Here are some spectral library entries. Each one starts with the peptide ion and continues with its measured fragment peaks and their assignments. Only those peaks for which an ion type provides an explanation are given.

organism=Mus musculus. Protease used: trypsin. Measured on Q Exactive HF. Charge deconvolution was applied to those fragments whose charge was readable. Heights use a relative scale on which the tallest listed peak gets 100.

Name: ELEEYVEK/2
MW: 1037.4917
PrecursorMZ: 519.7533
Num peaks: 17
147.1129 29 y1
215.1391 76 a2
225.1235 37 b2-H2O
241.0820 26 internal-EE-H2O
258.1449 59 y2-H2O
259.0927 36 internal-EE
276.1555 67 y2
354.1661 21 b3-H2O
375.2239 51 y3
404.1450 12 internal-EEY-H2O
422.1559 16 internal-EEY
483.2091 25 b4-H2O
538.2875 84 y4
649.3193 26 y5-H2O
667.3300 76 y5
778.3619 48 y6-H2O
796.3726 100 y6
Reliability: 99%